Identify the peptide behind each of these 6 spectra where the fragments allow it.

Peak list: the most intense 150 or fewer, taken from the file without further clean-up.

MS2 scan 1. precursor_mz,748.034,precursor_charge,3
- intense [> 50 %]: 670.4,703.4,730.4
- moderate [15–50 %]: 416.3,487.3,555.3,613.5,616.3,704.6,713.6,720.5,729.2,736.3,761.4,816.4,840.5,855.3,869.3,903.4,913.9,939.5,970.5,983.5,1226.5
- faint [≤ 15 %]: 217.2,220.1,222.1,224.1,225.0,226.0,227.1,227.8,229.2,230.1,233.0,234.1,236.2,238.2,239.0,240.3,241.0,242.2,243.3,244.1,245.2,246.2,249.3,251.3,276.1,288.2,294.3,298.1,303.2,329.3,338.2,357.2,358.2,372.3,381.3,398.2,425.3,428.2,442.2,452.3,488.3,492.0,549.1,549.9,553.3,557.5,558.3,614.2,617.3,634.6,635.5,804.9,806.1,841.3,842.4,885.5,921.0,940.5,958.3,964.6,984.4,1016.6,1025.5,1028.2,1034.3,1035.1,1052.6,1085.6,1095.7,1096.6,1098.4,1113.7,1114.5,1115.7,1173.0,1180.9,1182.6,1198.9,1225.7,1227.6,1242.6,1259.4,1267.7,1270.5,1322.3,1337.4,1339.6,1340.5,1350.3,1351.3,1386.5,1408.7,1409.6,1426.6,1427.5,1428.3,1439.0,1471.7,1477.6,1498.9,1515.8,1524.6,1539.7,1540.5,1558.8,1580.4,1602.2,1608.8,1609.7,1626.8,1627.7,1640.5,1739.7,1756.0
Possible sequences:
#1 C[+57.0215]RGQQ[-17.0265]EIQDQLSLSEALQR | very low
#2 C[+57.0215]RGQ[-17.0265]QEIQDQLSLSEALQR | very low
The doubt is over which residue is modified.
Assignments (best match):
  303.2 y2
  416.3 y3
  487.3 y4
  616.3 y5
  703.4 y6
  816.4 y7
  903.4 y8
  452.3 y8++
  1016.6 y9
  855.3 b7
  428.2 b7++
  983.5 b8
  1098.4 b9
  1226.5 b10
  614.2 b10++
  1339.6 b11
  670.4 b11++
  1426.6 b12
  713.6 b12++
  1539.7 b13
  913.9 b16++
  970.5 b17++
  1034.3 b18++
  398.2 y3-H2O
  885.5 y8-H2O
  1242.6 y11-NH3
  761.4 b13-H2O++
  804.9 b14-H2O++
  869.3 b15-H2O++
  1025.5 b18-H2O++
  488.3 y4 iso1
  617.3 y5 iso1
  984.4 b8 iso1
  1227.6 b10 iso1
  1340.5 b11 iso1
  1427.5 b12 iso1
  1540.5 b13 iso1

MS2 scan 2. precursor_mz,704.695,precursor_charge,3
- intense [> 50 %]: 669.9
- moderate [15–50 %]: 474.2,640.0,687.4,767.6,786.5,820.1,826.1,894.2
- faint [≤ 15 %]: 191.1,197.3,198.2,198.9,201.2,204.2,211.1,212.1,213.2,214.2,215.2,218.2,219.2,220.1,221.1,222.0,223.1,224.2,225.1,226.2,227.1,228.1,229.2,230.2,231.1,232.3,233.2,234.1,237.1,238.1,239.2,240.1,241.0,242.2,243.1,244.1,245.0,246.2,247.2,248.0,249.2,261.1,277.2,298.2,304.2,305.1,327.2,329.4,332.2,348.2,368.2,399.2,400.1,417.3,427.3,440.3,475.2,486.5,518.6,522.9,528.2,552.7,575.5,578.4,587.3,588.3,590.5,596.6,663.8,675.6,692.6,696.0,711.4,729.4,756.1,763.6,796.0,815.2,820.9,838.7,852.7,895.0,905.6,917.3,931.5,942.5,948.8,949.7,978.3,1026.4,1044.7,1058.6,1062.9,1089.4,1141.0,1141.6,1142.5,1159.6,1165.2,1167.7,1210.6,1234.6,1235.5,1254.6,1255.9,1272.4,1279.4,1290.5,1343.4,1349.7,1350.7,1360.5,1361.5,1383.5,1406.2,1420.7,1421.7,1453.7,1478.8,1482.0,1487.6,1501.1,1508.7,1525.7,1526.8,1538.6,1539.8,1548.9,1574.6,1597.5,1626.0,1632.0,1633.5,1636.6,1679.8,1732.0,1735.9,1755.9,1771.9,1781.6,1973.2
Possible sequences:
#1 GYFEELITM[+57.0215]LEAALGLER | low
#2 GYFEELITMLE[+57.0215]AALGLER | very low
The doubt is over which residue is modified.
Assignments (best match):
  417.3 y3
  474.2 y4
  587.3 y5
  729.4 y7
  687.4 y12++
  692.6 b11++
  763.6 b13++
  820.1 b14++
  711.4 y7-H2O or a6
  475.2 y4 iso1
  588.3 y5 iso1

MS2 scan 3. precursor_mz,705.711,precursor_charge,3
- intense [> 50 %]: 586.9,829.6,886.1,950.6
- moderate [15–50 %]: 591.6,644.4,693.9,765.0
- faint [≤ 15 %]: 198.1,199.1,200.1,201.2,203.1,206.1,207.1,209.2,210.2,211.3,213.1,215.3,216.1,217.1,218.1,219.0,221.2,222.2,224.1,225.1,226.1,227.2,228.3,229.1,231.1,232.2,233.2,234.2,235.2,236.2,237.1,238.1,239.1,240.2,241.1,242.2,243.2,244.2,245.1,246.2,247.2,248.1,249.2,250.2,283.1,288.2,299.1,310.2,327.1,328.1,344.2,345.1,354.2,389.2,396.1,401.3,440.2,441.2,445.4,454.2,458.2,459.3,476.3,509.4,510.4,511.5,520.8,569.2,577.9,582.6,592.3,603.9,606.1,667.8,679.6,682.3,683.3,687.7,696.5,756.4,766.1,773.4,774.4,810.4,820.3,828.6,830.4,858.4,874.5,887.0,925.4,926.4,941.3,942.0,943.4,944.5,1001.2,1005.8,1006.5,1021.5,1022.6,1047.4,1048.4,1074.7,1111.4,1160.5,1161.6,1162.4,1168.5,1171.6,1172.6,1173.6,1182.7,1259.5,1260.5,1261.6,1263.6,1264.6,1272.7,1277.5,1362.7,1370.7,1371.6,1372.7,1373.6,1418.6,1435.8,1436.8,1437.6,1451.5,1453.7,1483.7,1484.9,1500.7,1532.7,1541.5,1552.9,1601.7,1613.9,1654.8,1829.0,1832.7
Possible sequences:
#1 NTELELQDPGQVEK[+4.0251]EIHK[+4.0251] | high
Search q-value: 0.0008
Assignments:
  1172.6 y10
  586.9 y10++
  765.0 y13++
  829.6 y14++
  886.1 y15++
  950.6 y16++
  1001.2 y17++
  667.8 y17+++
  216.1 b2
  345.1 b3
  458.2 b4
  828.6 b7
  943.4 b8
  773.4 y6-H2O
  577.9 y10-H2O++
  327.1 b3-H2O
  440.2 b4-H2O
  569.2 b5-H2O
  682.3 b6-H2O
  810.4 b7-H2O
  925.4 b8-H2O
  644.4 y11++ or y5-H2O
  459.3 b4 iso1
  1173.6 y10 iso1

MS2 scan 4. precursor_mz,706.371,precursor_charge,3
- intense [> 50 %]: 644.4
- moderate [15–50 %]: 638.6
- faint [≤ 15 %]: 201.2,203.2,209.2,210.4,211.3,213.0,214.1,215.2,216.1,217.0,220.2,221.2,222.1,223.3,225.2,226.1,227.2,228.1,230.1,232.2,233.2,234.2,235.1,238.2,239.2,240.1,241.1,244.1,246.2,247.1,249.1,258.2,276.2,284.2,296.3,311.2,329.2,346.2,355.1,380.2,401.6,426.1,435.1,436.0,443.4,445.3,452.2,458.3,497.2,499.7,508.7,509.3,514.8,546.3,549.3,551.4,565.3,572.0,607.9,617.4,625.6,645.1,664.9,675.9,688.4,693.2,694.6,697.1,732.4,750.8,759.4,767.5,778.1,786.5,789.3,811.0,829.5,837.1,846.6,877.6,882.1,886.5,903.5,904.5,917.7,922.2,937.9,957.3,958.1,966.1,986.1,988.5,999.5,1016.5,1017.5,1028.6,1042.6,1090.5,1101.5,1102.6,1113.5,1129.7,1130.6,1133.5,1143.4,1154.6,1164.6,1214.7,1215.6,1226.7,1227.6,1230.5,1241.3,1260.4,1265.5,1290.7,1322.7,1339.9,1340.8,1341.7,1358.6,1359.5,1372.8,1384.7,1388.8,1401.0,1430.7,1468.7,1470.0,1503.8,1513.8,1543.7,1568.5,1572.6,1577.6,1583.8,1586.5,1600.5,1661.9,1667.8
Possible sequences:
#1 ADPAAASH[+57.0215]PLLLNGDATVAQK | medium
Assignments:
  789.3 y8
  903.5 y9
  811.0 y15++
  846.6 y16++
  882.1 y17++
  917.7 y18++
  966.1 y19++
  644.4 y19+++
  426.1 b5
  1101.5 b11
  551.4 b11++
  607.9 b12++
  664.9 b13++
  786.5 b16++
  837.1 b17++
  922.2 b19++
  986.1 b20++
  638.6 y19-H2O+++
  877.6 b18-H2O++
  904.5 y9 iso1
  1102.6 b11 iso1

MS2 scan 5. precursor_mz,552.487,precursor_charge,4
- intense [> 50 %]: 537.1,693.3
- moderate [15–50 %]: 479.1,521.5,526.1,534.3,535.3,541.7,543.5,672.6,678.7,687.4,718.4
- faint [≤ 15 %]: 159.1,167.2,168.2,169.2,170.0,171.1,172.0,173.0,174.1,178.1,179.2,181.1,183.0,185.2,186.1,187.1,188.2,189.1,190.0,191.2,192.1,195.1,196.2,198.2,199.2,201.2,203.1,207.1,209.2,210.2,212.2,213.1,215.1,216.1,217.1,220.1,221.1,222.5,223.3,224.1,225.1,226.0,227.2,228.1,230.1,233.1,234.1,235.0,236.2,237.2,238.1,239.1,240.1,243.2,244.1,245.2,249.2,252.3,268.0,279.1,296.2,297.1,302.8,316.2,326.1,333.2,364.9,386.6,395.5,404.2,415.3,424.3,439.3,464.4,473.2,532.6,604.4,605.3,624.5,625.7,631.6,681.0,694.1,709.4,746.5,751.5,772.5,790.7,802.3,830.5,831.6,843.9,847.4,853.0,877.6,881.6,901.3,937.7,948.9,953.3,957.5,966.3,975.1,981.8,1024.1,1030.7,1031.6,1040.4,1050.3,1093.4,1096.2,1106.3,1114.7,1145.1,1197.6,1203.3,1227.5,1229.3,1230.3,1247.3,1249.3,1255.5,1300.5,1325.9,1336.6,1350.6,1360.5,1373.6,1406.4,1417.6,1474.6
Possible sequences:
#1 YDSAPATDGSGTALGWTVAWK with an iron(III) ion in place of three protons (+52.911 Da) (unlocalised) | low
Assignments:
  333.2 y2
  404.2 y3
  604.4 y5
  302.8 y5++
  790.7 y6
  847.4 y7
  424.3 y7++
  751.5 y14++
  279.1 b2
  534.3 b5
  624.5 b13++
  681.0 b14++
  709.4 b15++
  316.2 y2-NH3
  772.5 y6-H2O
  830.5 y7-NH3
  843.9 b17-H2O++

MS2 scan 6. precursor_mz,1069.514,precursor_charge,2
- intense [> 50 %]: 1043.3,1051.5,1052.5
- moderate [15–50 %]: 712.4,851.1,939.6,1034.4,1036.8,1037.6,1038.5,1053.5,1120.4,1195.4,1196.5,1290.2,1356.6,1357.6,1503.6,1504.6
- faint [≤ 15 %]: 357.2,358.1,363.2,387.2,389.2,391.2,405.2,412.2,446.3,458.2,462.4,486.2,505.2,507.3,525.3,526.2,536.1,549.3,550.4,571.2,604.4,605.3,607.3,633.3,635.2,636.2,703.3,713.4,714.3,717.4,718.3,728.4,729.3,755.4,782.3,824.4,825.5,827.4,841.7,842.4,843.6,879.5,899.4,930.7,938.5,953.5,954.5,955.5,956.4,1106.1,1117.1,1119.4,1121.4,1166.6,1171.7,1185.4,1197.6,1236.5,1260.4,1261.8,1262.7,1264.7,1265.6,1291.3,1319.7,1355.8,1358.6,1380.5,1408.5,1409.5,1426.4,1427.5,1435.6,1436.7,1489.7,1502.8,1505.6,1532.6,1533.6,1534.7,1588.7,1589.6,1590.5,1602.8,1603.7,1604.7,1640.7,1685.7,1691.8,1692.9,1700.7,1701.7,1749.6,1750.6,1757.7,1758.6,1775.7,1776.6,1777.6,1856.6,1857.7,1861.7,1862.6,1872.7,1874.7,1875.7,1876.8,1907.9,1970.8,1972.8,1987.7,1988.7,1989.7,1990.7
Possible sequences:
#1 MEQM[+15.9949]VFC[+57.0215]QDQIYSVVLK[+4.0251] | medium
#2 M[+15.9949]EQMVFC[+57.0215]QDQIYSVVLK[+4.0251] | very low
The doubt is over which residue is modified.
Assignments (best match):
  363.2 y3
  462.4 y4
  549.3 y5
  712.4 y6
  825.5 y7
  953.5 y8
  1356.6 y11
  1503.6 y12
  1602.8 y13
  1749.6 y14
  939.6 y15++
  389.2 b3
  536.1 b4
  635.2 b5
  782.3 b6
  1185.4 b9
  1426.4 b11
  1589.6 b12
  1775.7 b14
  1874.7 b15
  1051.5 y9-NH3
  930.7 y15-H2O++
  1052.5 b8-H2O
  1408.5 b11-H2O
  1409.5 b11-NH3
  1757.7 b14-H2O
  607.3 a5
  550.4 y5 iso1
  636.2 b5 iso1
  713.4 y6 iso1
  1053.5 b8-H2O iso1
  1357.6 y11 iso1
  1427.5 b11 iso1
  1504.6 y12 iso1
  1590.5 b12 iso1
  1603.7 y13 iso1
  1750.6 y14 iso1
  1776.6 b14 iso1
  1875.7 b15 iso1

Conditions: The sample is from Homo sapiens. The study searches for cellular proteins that bind the interferon-induced antiviral protein MX2 in human 293T cells. Tagged MX2, MX1, the MX2 R11-13A mutant, GFP or GFP fused to the MX2 amino-terminal domain, or empty vector were over-expressed in cells labelled by 3-plex SILAC, affinity purified, pooled and compared by binding protein ratios. SILAC-labelled 293T cells transfected with tagged constructs; streptavidin affinity purification; pooled samples on SDS-PAGE, in-gel trypsin digestion; nanoLC C18 reversed phase, Orbitrap Velos Pro, data-dependent Top20 CID. Digestion protease: trypsin. Source instrument: LTQ Orbitrap Velos. Fragment tolerance: 0.5 m/z.